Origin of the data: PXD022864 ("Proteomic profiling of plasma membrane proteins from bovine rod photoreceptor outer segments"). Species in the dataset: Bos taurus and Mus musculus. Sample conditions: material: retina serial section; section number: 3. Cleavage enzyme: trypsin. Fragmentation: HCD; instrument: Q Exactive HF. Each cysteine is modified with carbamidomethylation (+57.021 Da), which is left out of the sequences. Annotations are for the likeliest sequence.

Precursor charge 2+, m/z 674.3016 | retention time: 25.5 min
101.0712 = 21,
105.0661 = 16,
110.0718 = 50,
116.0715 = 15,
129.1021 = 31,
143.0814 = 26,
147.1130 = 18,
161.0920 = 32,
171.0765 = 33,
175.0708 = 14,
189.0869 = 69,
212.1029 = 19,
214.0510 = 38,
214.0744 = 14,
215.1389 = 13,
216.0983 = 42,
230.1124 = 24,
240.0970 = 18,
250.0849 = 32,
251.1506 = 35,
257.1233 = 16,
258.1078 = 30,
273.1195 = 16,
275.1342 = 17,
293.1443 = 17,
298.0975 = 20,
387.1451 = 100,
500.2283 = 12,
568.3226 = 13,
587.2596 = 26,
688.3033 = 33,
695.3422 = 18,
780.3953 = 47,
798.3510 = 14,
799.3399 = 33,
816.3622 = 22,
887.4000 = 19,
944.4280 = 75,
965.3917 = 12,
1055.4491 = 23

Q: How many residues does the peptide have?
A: Number of residues: 13.

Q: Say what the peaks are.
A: 250.0849 (y2 +CA) | 387.1451 (y3 +H) | 500.2283 (y4 +L) | 587.2596 (y5 +S) | 688.3033 (y6 +T) | 816.3622 (y7 +Q) | 887.4000 (y8 +A) | 944.4280 (y9 +G) | 189.0869 (b2 +ST) | 798.3510 (y7-18) | 799.3399 (y7-17) | 1055.4491 (y10-17) | 171.0765 (b2-18) | 258.1078 (b3-18) | 161.0920 (a2) | 212.1029 (internal QT-18) | 216.0983 (internal SQ) | 230.1124 (internal QT) | 251.1506 (internal LH) | 257.1233 (internal QGA) | 273.1195 (internal SQG) | 298.0975 (internal HC) | 101.0712 (immonium Q) | 110.0718 (immonium H)

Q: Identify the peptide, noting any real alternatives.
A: STSQGAQTSLHCA (near certain)

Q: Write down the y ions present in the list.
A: y2, y3, y4, y5, y6, y7, y8 and y9.

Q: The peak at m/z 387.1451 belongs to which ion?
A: The ion y3 gives the peak at m/z 387.1451; it corresponds to the last 3 residues (HCA), charge 1+.